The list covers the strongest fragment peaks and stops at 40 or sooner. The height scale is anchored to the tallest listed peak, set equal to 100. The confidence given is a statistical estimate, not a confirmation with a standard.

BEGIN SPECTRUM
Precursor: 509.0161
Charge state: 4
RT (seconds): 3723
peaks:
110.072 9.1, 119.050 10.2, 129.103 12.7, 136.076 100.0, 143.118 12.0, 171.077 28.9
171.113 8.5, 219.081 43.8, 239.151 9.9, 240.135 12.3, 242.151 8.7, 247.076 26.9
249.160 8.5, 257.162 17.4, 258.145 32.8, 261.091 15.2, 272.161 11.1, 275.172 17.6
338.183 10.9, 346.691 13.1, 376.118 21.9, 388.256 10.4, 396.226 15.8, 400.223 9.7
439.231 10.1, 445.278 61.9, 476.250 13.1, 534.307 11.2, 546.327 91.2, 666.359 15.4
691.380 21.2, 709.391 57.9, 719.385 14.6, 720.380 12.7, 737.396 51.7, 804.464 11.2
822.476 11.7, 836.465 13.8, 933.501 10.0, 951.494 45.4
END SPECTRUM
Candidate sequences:
#1 SLHTLNAVDMELYTGLQK - 99%
Modifications: none; Elemental formula: C89H145N23O29S; Matched intensity: 88%; Cleavages seen: 12 of 17; Protein: NT-3 growth factor receptor (NTRK3, Q16288); Residues: 90-107; Species: Homo sapiens; Order not shown by the fragments: S1-H3, L5-N6, M10-E11, Q17-K18
Peak identities: 110.072 immonium H, 129.103 y1-H2O, 136.076 immonium Y, 143.118 int AV-CO, 171.113 int AV, 219.081 int DM-CO, 242.151 int LQ, 247.076 int DM, 257.162 y2-H2O, 258.145 y2-NH3, 261.091 int ME, 272.161 int TGL, 275.172 y2, 338.183 b3, 376.118 int DME, 388.256 y3, 400.223 int TLNA, 439.231 b4, 445.278 y4, 476.250 b9^2, 534.307 b5-H2O, 546.327 y5, 666.359 b6, 691.380 y6-H2O, 709.391 y6, 719.385 b7-H2O, 737.396 b7, 804.464 y7-H2O, 822.476 y7, 836.465 b8, 933.501 y8-H2O, 951.494 b9

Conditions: The sample was sourced from Homo sapiens. Enzyme used for proteolysis: trypsin. Tandem mass spectra were obtained by HCD.